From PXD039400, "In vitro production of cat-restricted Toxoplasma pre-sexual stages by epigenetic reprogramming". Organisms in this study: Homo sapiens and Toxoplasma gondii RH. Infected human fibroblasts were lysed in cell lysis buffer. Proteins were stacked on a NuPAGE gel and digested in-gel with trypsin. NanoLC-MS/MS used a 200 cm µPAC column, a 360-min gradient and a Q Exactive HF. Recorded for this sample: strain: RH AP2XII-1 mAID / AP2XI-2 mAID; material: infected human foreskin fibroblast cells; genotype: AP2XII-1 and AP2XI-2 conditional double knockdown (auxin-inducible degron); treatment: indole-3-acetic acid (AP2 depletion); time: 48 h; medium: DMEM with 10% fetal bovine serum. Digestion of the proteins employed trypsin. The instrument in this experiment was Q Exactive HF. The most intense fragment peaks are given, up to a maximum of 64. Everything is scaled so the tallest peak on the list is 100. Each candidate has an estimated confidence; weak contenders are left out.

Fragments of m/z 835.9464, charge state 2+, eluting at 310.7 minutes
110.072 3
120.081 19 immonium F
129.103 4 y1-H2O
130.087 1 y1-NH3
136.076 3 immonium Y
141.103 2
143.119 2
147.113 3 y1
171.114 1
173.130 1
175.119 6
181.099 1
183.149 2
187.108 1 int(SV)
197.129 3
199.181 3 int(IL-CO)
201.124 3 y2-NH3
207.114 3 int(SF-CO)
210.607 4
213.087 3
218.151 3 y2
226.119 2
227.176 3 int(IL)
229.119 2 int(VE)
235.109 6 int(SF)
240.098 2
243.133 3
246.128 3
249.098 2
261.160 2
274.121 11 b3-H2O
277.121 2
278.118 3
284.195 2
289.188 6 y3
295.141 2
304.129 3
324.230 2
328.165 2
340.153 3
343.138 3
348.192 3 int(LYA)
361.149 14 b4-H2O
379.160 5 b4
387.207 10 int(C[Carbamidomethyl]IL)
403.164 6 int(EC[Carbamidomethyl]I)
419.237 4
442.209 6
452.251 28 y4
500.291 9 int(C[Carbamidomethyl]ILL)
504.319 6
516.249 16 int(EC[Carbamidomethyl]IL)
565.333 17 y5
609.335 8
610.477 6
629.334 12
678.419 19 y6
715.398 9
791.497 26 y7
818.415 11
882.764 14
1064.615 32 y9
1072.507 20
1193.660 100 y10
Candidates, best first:
1. GSFSVEC[Carbamidomethyl]ILLLYAAK (prob. 99%)
Modified residues: carbamidomethylation on C7; Chemical formula: C77H123N17O22S; Calculated monoisotopic mass: 1669.8749 Da; Cleavages seen: 10 of 14; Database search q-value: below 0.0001; From protein: Serine/threonine-protein phosphatase T (BN1205_096300, B6K8R8); Taxon: Toxoplasma gondii